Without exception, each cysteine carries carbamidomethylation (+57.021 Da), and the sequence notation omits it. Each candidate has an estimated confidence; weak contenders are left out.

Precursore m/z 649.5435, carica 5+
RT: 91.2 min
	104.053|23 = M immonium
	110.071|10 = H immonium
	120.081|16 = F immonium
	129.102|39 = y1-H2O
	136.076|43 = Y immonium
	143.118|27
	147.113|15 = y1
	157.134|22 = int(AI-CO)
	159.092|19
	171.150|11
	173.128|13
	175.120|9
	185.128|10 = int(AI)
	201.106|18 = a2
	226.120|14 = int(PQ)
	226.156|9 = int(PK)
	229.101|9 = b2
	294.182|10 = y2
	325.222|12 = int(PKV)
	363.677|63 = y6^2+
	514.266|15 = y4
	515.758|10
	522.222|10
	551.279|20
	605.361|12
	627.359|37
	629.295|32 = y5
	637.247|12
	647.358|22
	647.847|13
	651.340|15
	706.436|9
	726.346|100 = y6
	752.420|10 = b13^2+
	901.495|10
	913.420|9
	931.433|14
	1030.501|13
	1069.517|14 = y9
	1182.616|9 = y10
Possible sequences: {"MPPKVPQAIHQLYLDSNKIETIPN(deam)GYFK selected as M+1": "moderate, 65%", "MPPKVPQAIHQLYLDSN(deam)KIETIPN(deam)GYFK": "very low, 15%"}
Neutral mass: 3242.681 Da (M+1 peak)

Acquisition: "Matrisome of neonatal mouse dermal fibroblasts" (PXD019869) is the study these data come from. Source organism: Mus musculus. Conditions of this sample: material: extracellular matrix deposited by neonatal dermal fibroblasts; genotype: wild type; extract: decellularized matrix, urea solubilized, deglycosylated, Lys-C/trypsin digest. Protease: trypsin. The mass spectrometer was LTQ Orbitrap Velos.